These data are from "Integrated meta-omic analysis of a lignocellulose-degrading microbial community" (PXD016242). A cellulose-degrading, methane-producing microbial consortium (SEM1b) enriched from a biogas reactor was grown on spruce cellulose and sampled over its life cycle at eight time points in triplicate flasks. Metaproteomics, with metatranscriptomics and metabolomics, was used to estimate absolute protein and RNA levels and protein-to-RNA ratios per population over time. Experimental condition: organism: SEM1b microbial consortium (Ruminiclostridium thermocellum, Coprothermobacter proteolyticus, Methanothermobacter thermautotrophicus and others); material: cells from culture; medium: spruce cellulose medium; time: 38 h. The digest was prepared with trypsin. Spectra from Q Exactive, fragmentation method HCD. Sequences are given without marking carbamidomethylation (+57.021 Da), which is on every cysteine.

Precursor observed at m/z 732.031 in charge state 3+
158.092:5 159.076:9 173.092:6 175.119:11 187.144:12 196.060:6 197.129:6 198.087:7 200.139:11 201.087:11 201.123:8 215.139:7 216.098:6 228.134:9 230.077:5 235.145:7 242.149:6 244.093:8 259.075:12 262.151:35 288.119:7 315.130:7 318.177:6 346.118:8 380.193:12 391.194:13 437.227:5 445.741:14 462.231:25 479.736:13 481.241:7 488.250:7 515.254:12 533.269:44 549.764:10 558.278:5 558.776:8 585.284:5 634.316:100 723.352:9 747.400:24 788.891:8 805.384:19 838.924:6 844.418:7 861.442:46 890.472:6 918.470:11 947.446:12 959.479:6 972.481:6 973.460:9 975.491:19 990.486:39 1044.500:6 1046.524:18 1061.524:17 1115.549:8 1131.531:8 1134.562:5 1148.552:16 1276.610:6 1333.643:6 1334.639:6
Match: LEHTINN[Ammonia-loss]LGASAENLTAAESR (doubtful) / LEHTIN[Ammonia-loss]NLGASAENLTAAESR (doubtful)
Too few site-determining ions to place the modification firmly.
Labelled peaks (best match):
158.092 → y1-17
159.076 → int AS
173.092 → int TA
175.119 → y1
198.087 → int GAS-18
200.139 → int IN-28
201.087 → int AE
215.139 → a2
216.098 → int GAS
228.134 → int IN
242.149 → int LGA
244.093 → int EN
262.151 → y2
288.119 → int SAE
315.130 → int AEN
380.193 → b3
391.194 → y3
462.231 → y4
479.736 → b9-17(2+)
481.241 → b4
488.250 → b9(2+)
515.254 → y5-18
533.269 → y5
558.278 → b11-18(2+)
634.316 → y6
747.400 → y7
805.384 → b7
844.418 → y8-17
861.442 → y8
890.472 → a8
918.470 → b8
972.481 → y9-18
973.460 → y9-17
975.491 → b9
990.486 → y9
1044.500 → y10-17
1046.524 → b10
1061.524 → y10
1115.549 → b11-18
1131.531 → y11-17
1148.552 → y11
1276.610 → y13
1333.643 → b13
1334.639 → b13+i